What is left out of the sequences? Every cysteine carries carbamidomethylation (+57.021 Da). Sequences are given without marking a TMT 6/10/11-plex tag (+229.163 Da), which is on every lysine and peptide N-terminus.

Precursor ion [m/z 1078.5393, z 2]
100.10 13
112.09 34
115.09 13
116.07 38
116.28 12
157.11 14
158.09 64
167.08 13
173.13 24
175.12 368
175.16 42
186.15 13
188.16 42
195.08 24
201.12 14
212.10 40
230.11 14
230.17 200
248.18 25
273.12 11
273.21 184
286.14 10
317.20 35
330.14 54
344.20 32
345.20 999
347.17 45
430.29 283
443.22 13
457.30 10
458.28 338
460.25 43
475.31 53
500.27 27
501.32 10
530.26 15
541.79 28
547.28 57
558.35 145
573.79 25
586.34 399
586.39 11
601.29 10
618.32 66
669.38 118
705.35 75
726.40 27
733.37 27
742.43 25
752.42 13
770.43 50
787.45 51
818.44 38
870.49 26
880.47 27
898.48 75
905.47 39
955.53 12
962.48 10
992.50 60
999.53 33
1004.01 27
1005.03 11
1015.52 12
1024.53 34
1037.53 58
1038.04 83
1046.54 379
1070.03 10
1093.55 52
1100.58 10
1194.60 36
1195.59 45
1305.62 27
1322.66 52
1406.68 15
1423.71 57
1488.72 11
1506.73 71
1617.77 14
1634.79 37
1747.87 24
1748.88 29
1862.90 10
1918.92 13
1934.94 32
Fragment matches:
175.12,y1
347.17,y3
460.25,y4
547.28,y5
618.32,y6
705.35,y7
818.44,y8
905.47,y9
992.50,y10
1093.55,y11
1194.60,y12
1322.66,y13
1423.71,y14
345.20,b1
458.28,b2
586.34,b3
733.37,b4
962.48,b6
157.11,y1-H2O
158.09,y1-NH3
273.12,y2-NH3
330.14,y3-NH3
443.22,y4-NH3
530.26,y5-NH3
601.29,y6-NH3
1305.62,y13-NH3
1406.68,y14-NH3
1506.73,y15-CH4SO
1634.79,y16-CH4SO
669.38,b4-CH4SO
770.43,b5-CH4SO
898.48,b6-CH4SO
999.53,b7-CH4SO
1100.58,b8-CH4SO
317.20,a1
430.29,a2
558.35,a3
1046.54,precursor-CH4SO²⁺
1070.03,precursor-NH3²⁺
173.13,SL-CO internal
201.12,SL internal
212.10,TQ-H2O internal
230.11,TQ internal
286.14,LGD internal
112.09,imm R-NH3
230.17,intact tag
1195.59,y12 isotope
Suggested sequence: DIQM[Oxidation]TQTTSSLSASLGDR
P(correct): 99%
Mods: oxidation on M4
Calculated monoisotopic mass: 2155.0630 Da
Matched intensity: 80%
Bond coverage: 16 of 17
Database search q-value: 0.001
Order not fixed by the main ion series: G16-D17

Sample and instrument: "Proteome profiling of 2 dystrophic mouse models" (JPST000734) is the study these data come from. The sample was taken from Mus musculus. Sample conditions: strain: C57BL/6 background; material: tibialis anterior muscle; health: mixed: healthy and Duchenne muscular dystrophy models; time: 80 weeks of age; multiplexed genotypes: wild type, mdx, mdx52 (3 mice each); fraction: IEF fraction 21. The sample was digested using trypsin. Instrument and fragmentation method: Q Exactive, HCD.